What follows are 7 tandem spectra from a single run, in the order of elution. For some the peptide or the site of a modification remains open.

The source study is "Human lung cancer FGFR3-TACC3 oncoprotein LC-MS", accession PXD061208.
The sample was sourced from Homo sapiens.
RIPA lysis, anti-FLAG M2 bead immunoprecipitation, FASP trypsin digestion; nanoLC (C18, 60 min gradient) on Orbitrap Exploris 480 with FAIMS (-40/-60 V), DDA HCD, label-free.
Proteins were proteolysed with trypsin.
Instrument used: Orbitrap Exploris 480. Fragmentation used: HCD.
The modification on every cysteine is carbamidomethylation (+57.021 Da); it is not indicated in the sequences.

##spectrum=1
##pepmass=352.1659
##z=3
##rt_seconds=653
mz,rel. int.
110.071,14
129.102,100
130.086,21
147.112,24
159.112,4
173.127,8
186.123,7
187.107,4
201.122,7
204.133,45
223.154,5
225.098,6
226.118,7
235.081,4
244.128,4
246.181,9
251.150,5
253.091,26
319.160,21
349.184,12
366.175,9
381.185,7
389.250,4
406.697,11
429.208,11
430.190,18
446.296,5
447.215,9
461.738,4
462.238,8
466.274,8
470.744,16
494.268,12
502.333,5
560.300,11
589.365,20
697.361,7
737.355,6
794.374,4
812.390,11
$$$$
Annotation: 129.102 = y1-H2O; 130.086 = y1-NH3; 147.112 = y1; 381.185 = y3; 494.268 = y4; 737.355 = y6
Ranking: {"GM[Oxidation]IDQISM[Oxidation]K": 0.90}
Bond coverage: 4 of 8

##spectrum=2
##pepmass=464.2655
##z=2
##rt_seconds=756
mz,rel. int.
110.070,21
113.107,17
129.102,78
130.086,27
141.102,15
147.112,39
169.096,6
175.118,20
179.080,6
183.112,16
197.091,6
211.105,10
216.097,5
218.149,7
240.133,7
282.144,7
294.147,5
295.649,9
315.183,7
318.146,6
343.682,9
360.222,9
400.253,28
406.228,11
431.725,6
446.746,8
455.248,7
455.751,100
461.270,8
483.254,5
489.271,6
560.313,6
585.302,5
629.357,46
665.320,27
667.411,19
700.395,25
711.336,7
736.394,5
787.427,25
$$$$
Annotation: none
Ranking: unassigned

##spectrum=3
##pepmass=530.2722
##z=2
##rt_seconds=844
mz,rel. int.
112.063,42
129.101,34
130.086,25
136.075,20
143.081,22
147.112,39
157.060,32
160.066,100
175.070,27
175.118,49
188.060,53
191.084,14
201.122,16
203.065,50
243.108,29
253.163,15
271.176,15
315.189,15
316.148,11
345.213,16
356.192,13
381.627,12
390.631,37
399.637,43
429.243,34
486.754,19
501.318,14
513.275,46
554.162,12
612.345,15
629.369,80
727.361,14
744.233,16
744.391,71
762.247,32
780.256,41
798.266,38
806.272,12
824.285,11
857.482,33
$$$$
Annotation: 129.101 = y1-H2O; 130.086 = y1-NH3; 147.112 = y1; 175.070 = a2; 203.065 = b2; 315.189 = y5^2; 316.148 = b3; 345.213 = y3; 429.243 = y7^2; 486.754 = y8^2; 501.318 = y4; 513.275 = int. LDQR; 612.345 = y5-NH3; 629.369 = y5; 727.361 = y6-NH3; 744.391 = y6; 857.482 = y7
Ranking: {"SDLDQRPTK": 0.99}
Bond coverage: 7 of 8

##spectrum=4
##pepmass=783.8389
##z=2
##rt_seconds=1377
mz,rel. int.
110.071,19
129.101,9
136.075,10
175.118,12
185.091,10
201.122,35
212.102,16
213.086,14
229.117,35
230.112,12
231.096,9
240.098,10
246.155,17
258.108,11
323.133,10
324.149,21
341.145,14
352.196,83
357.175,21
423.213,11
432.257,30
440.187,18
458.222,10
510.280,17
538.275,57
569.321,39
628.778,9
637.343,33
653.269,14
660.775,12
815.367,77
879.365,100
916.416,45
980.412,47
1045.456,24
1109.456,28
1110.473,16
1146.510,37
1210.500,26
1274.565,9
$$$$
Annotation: 175.118 = y1; 201.122 = a2; 229.117 = b2; 246.155 = y2; 357.175 = b3; 440.187 = y7^2; 458.222 = b4; 653.269 = y5; 660.775 = y11-H2O^2; 815.367 = y7-CH4SO; 879.365 = y7; 916.416 = y8-CH4SO; 980.412 = y8; 1045.456 = y9-CH4SO; 1109.456 = y9; 1146.510 = y10-CH4SO; 1210.500 = y10; 1274.565 = y11-CH4SO
Ranking: {"VEQTETPEMM[Oxidation]EAR": 0.55, "VEQTETPEM[Oxidation]MEAR": 0.45}

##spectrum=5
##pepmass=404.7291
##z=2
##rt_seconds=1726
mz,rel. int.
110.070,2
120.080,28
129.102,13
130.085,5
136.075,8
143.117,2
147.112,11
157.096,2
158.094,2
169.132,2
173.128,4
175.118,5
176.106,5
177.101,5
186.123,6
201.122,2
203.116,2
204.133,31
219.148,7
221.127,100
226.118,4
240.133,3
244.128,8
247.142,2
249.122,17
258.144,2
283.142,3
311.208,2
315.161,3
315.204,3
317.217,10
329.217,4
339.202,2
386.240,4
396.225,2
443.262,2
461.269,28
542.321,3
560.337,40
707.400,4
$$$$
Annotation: 120.080 = imm F; 129.102 = y1-H2O; 130.085 = y1-NH3; 147.112 = y1; 157.096 = int. VG; 173.128 = int. SL-CO; 186.123 = y2-H2O; 201.122 = int. SL; 204.133 = y2; 219.148 = int. FV-CO; 221.127 = a2; 226.118 = int. VGS-H2O; 240.133 = int. GSL-H2O; 244.128 = int. VGS; 247.142 = int. FV; 249.122 = b2; 258.144 = int. GSL; 317.217 = y3; 386.240 = y4-H2O; 443.262 = y5-H2O; 461.269 = y5; 542.321 = y6-H2O; 560.337 = y6; 707.400 = y7
Ranking: {"TFVGSLGK": 0.99}
Bond coverage: 6 of 7

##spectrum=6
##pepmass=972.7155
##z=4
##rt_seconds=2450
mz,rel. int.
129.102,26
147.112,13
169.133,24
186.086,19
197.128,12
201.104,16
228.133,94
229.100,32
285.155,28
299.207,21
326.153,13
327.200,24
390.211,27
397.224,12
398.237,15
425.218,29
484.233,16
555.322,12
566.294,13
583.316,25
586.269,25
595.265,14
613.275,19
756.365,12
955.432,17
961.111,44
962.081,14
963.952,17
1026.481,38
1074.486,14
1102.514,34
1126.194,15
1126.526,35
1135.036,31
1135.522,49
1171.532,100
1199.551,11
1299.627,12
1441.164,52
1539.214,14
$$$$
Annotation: 129.102 = y1-H2O; 147.112 = y1; 169.133 = int. PV-CO; 186.086 = int. GQ; 197.128 = int. PV; 201.104 = int. PM-CO; 228.133 = b3; 229.100 = int. PM; 285.155 = int. VGQ; 299.207 = a4; 326.153 = int. PMP; 327.200 = b4; 390.211 = y3; 398.237 = int. LVGQ; 425.218 = int. PMPV; 555.322 = a7; 566.294 = b7-NH3; 583.316 = b7; 586.269 = y11^2; 613.275 = int. PEEKE; 955.432 = y18-NH3^2; 961.111 = y27^3; 963.952 = y18^2; 1026.481 = y29^3; 1074.486 = y10; 1102.514 = y31^3; 1126.194 = y32^3; 1126.526 = y32^3+i; 1135.036 = y22^2; 1171.532 = y11; 1199.551 = y23^2; 1299.627 = y12; 1441.164 = y27^2; 1539.214 = y29^2
Ranking: {"GGLVGQAPMPVPEEKEPASSPWASGEKPPAGSEQDGWK": 0.90}
Bond coverage: 14 of 37

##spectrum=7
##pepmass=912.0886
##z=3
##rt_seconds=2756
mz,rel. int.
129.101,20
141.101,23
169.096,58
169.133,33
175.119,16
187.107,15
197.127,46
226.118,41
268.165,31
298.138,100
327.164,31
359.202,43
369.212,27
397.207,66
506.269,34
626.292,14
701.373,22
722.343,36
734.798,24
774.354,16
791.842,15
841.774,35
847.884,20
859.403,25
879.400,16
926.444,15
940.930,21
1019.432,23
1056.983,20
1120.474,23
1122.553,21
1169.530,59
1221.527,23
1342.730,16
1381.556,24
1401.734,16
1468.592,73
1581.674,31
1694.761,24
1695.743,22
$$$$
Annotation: 141.101 = int. PA-CO; 169.096 = int. PA; 169.133 = a2; 175.119 = y1; 187.107 = int. SV; 197.127 = b2; 226.118 = int. PQ; 268.165 = b3; 298.138 = int. PAE; 327.164 = int. PQT; 359.202 = y3; 369.212 = a4; 397.207 = b4; 506.269 = y4; 722.343 = y6; 734.798 = y12^2; 847.884 = y14^2; 859.403 = y7; 940.930 = y16^2; 1019.432 = y8; 1056.983 = y18^2; 1120.474 = y9; 1169.530 = y20^2; 1221.527 = y10; 1381.556 = y11; 1468.592 = y12; 1581.674 = y13; 1694.761 = y14
Ranking: {"VPAEPQTMSVLISCTTCHSEFPSR": 0.99}
Bond coverage: 17 of 23